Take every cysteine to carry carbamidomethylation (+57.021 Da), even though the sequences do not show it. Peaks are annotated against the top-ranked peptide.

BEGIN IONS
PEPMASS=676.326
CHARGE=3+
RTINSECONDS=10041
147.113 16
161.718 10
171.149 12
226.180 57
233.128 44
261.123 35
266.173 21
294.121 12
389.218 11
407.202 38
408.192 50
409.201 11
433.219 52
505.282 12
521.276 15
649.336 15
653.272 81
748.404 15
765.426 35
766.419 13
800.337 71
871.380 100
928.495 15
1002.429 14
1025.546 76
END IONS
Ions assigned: 147.113 = y1+, 505.282 = y4+, 765.426 = y6+, 928.495 = y7+, 1025.546 = y8+, 294.121 = b2+, 407.202 = b3+, 653.272 = b5+, 800.337 = b6+, 871.380 = b7+, 1002.429 = b8+, 261.123 = y2-NH3+, 748.404 = y6-NH3+, 389.218 = int(FIQ), 408.192 = int(PYF), 521.276 = int(PYFI), 649.336 = int(PYFIQ)
Leading candidate: (+42.01)-HNIMDFAMPYFIQVMK (0.90)
Molecular formula: C94H139N21O23S3
Backbone bonds with an ion: 10 of 15
Measured neutral mass: 2025.956 Da

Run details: The sample analysed here came from Mus musculus. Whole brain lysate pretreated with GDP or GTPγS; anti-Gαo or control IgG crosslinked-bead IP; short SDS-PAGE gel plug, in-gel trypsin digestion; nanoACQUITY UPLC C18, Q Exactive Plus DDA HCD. Sample details: material: whole brain lysate immunoprecipitate; treatment: anti-Gαo IP, GTPγS; dose: 100 µM nucleotide; extract: gel plug in-gel tryptic digest. Peptides were generated by digestion with trypsin. Spectrometer: Q Exactive Plus.